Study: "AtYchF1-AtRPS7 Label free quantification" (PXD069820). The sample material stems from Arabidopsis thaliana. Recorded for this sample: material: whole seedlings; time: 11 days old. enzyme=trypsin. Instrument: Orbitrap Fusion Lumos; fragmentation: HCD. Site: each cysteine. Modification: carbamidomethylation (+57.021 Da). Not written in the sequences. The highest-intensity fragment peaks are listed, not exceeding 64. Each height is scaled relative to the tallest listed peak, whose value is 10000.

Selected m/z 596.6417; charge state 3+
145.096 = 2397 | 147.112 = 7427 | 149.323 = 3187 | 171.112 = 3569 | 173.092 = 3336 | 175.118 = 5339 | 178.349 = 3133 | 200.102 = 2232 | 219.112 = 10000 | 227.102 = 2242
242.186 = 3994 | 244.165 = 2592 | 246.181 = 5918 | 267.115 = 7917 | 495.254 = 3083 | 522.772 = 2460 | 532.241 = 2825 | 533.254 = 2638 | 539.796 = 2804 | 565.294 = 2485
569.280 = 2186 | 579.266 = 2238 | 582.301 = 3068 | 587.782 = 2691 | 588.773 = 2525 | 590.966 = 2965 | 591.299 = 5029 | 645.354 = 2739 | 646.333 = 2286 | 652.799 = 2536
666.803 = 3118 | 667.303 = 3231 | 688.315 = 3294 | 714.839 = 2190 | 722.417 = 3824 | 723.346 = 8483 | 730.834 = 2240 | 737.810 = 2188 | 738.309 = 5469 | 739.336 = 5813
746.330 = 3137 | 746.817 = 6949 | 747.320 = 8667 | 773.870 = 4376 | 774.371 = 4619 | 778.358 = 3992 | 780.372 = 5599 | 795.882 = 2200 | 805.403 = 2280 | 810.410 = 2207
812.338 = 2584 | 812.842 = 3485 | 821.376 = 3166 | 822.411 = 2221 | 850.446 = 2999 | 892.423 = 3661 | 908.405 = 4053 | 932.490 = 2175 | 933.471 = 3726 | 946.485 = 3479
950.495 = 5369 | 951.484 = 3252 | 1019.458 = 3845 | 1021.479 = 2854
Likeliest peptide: KLTPETATHYHFTNK - 90%
Chemical formula: C81H122N22O24
Cleavages seen: 4 of 14
Neutral mass: 1786.903 Da
Ions assigned:
| m/z | ion |
|---|---|
| 147.112 | y1 |
| 173.092 | y3-17^2 |
| 242.186 | b2 |
| 590.966 | prec-17^3 |
| 591.299 | prec-17^3+i |
| 646.333 | y5 |
| 714.839 | y12-17^2 |
| 723.346 | y12^2 |
| 773.870 | y13^2 |
| 774.371 | y13^2+i |